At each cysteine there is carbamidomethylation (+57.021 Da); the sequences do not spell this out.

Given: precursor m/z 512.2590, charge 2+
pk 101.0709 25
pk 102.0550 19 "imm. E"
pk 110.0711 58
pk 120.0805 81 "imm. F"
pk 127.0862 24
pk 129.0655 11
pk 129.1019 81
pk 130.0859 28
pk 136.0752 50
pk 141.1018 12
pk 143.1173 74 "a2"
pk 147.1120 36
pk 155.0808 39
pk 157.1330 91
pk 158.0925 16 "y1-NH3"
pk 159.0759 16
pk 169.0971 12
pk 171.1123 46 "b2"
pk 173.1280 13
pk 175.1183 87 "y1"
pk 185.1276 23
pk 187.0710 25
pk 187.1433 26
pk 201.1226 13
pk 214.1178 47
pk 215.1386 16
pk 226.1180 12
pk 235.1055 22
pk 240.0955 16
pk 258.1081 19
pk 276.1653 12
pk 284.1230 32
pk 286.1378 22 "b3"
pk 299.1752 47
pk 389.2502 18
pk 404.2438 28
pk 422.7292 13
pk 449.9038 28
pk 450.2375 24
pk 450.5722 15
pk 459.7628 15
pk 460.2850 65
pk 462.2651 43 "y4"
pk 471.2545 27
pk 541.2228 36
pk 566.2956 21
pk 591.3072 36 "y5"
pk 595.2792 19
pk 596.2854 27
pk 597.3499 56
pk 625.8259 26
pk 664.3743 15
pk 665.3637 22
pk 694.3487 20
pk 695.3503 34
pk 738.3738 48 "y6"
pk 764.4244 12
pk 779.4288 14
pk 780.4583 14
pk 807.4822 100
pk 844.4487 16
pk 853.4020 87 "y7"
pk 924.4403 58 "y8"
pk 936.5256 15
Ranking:
1. VADFESLSR (prob. 0.99)
Calculated mass: 1022.5033 Da; Mass error: +0.2 ppm; Bond coverage: 6 of 8; Source protein: Collagen alpha-1(XII) chain (COL12A1, Q99715); Residues: 1358-1366; Species: Homo sapiens; Neutral mass: 1022.503 Da; Order not shown by the fragments: S6-S8

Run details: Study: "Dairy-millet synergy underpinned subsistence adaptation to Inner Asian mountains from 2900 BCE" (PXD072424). This sample is of Homo sapiens origin. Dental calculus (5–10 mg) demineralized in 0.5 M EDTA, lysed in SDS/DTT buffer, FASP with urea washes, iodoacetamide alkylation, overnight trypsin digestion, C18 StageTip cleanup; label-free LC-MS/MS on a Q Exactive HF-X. Digestion was done with trypsin.